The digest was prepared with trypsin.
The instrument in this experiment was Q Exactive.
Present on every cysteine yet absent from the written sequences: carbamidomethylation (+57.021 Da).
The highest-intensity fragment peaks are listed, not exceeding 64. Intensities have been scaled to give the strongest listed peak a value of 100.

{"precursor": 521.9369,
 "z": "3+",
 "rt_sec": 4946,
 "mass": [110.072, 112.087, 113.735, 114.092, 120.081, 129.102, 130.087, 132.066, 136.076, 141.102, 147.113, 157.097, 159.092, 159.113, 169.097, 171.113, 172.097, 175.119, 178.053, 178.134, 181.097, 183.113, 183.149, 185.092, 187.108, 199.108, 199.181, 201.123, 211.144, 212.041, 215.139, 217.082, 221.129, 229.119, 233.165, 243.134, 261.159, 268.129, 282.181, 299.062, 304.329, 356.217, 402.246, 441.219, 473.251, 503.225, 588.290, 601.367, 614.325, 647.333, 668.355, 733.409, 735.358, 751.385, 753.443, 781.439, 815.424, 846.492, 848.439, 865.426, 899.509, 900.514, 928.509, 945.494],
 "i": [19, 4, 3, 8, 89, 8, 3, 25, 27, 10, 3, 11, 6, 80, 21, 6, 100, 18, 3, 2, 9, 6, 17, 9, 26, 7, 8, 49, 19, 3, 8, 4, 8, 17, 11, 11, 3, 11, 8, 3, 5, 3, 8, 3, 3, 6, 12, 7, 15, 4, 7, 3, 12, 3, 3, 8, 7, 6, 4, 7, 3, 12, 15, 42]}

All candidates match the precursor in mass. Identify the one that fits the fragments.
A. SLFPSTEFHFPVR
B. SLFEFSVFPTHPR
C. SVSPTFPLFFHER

Final answer: C, SVSPTFPLFFHER.

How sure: 99%
Marked peaks: 120.08 immonium F, 159.11 a2, 945.49 y7, 187.11 b2, 169.10 b2-H2O, 110.07 immonium H, 175.12 y1, 735.36 y5, 588.29 y4, 112.09 immonium R-NH3, 848.44 y6, 473.25 y7²⁺, 441.22 y3